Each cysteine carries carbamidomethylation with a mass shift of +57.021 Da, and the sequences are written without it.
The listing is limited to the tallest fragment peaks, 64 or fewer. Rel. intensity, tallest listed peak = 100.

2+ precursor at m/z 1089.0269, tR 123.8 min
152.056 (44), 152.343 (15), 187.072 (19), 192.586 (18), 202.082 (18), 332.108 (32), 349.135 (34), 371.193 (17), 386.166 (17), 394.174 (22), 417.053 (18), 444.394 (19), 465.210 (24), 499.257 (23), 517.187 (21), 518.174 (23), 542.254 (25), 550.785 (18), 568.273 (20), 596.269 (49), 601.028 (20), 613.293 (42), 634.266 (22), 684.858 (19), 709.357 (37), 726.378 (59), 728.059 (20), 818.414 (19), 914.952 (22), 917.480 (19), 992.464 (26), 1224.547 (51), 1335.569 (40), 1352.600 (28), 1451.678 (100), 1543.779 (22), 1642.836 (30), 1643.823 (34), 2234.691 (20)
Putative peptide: IAGEQNIVQTMKETVGESNE
Confidence: 99%
Alternatives: -
Modifications: none | Chemical formula: C89H149N25O36S | Calculated mass: 2176.0318 Da | Taxon: Staphylococcus aureus | Measured neutral mass: 2176.039 Da
Fragment assignments: int GE (187.07); int SN (202.08); y3-NH3 (332.11); y3 (349.14); b4 (371.19); int AGEQ (386.17); b5 (499.26); y5-H2O (517.19); y5-NH3 (518.17); b6-NH3 (596.27); b6 (613.29); y6 (634.27); b7-NH3 (709.36); b7 (726.38); b17++ (914.95); y9 (992.46); y11 (1224.55); y12-NH3 (1335.57); y12 (1352.60); y13 (1451.68); b14 (1543.78); b15 (1642.84)

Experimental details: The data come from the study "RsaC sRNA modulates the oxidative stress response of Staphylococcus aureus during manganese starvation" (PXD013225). The sample comes from Staphylococcus aureus. The study examines how the atypical small RNA RsaC of Staphylococcus aureus controls the oxidative stress response, manganese import and nutritional immunity. Label-free proteomics compared cytoplasmic proteins of tested strains grown for 6 h in BHI or in manganese-depleted (chelex-treated) BHI with or without added MnCl2. Experimental condition: material: cytoplasmic proteins; method: label-free nanoLC-MS/MS. Cleavage enzyme: trypsin.